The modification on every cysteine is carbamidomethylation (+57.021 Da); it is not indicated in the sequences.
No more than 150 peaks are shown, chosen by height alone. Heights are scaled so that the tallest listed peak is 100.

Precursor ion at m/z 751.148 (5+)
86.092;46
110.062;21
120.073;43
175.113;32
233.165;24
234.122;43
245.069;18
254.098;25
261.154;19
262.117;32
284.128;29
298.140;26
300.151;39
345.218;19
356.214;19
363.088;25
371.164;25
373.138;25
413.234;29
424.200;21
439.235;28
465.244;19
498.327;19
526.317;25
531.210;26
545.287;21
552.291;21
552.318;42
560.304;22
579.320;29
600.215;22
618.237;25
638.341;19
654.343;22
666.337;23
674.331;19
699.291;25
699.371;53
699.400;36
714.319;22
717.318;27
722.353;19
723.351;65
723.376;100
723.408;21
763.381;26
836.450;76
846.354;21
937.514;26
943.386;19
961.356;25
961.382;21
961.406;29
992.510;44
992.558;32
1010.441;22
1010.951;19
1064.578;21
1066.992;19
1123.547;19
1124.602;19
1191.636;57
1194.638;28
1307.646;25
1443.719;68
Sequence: GLPWSCSVEDVQNFLSDCTIHDGAAGVHFIYTR
Reliability: toss-up
Precursor neutral mass: 3750.704 Da
Peaks accounted for:
y3 439.24
y4 552.32
y5 699.37
y13^2 722.35
y6 836.45
y19^2 1066.99
y11 1191.64
y13 1443.72

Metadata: The biological material was derived from Homo sapiens. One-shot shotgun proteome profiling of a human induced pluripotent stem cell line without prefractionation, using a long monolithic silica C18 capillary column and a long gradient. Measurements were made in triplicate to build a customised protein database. Experimental condition: strain: 201B7 induced pluripotent stem cell line (passage 32); material: cell lysate tryptic digest. Proteolytic enzyme: trypsin. What were the spectra measured on? TripleTOF 5600.